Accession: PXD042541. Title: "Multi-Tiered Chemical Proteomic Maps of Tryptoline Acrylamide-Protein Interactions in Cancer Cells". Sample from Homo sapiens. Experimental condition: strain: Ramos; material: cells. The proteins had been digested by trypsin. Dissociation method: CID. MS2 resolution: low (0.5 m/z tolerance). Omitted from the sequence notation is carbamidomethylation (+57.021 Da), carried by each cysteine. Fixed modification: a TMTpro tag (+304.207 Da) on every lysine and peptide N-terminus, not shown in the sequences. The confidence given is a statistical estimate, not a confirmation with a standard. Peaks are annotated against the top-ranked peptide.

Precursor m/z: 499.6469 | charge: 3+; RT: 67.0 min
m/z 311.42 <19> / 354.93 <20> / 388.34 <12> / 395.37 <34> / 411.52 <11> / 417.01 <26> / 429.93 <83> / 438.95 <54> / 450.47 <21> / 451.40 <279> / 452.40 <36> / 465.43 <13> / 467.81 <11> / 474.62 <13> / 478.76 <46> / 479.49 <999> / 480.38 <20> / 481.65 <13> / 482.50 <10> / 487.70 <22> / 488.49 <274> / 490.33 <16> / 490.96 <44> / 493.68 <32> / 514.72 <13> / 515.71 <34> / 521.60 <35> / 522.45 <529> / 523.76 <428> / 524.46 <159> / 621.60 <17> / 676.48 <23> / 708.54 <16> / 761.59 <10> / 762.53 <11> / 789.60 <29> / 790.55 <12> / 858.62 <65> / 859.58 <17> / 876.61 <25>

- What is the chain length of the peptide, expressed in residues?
  The peptide has 8 residues.

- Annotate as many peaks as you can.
  451.40 = y1, 522.45 = y2, 708.54 = y4, 676.48 = b3, 789.60 = b4, 395.37 = b4^2, 876.61 = b5, 438.95 = b5^2, 488.49 = b6^2, 523.76 = b7^2, 858.62 = b5-H2O, 429.93 = b5-H2O^2, 479.49 = b6-H2O^2, 452.40 = y1 isotope, 790.55 = b4 isotope, 859.58 = b5-H2O isotope

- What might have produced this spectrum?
  EEILSVAK [99%]

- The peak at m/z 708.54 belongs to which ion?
  m/z 708.54 is due to y4, that is, the last 4 residues (SVAK), charge 1+.

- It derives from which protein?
  Lymphoid-specific helicase (HELLS, Q9NRZ9), residues 145 to 152.